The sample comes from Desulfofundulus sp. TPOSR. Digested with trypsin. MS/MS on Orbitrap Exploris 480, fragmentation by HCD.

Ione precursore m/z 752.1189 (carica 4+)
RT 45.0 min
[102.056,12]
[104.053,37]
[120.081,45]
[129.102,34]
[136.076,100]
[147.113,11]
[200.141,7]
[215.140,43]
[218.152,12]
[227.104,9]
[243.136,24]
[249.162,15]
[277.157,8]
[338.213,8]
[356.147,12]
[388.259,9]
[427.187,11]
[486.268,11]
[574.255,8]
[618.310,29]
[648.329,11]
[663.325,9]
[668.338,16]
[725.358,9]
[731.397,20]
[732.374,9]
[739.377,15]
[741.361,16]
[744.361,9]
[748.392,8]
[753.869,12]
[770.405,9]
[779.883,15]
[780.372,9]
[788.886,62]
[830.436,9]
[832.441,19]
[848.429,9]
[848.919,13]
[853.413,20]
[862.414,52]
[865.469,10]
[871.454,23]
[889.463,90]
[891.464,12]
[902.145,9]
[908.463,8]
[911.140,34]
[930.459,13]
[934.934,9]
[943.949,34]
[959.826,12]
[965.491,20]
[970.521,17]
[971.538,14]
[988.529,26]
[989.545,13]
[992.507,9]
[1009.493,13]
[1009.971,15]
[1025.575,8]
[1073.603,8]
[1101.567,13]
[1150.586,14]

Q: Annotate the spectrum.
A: 147.113 (y1); 218.152 (y2); 388.259 (y4); 618.310 (y6); 731.397 (y7); 832.441 (y8); 889.463 (y9); 988.529 (y10); 243.136 (b2); 1150.586 (b10); 788.886 (b14²⁺); 862.414 (b15²⁺); 943.949 (b16²⁺); 129.102 (y1-H2O); 200.141 (y2-H2O); 871.454 (y9-H2O); 970.521 (y10-H2O); 1101.567 (y11-H2O); 338.213 (b3-H2O); 744.361 (b13-H2O²⁺); 779.883 (b14-H2O²⁺); 780.372 (b14-NH3²⁺); 853.413 (b15-H2O²⁺); 934.934 (b16-H2O²⁺); 102.056 (a1); 215.140 (a2); 227.104 (int(PE)); 356.147 (int(PEE)); 427.187 (int(PEEA)); 574.255 (int(PEEAF)); 104.053 (imm(M)); 120.081 (imm(F)); 136.076 (imm(Y))

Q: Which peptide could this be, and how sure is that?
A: EILEGKHDDLPEEAFYMVGTIDDAVAK [0.99]

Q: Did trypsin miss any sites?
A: Missed cleavage count: 1; located after K6.

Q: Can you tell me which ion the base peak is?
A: At m/z 136.076 the ion is imm(Y), which denotes the immonium ion of tyrosine.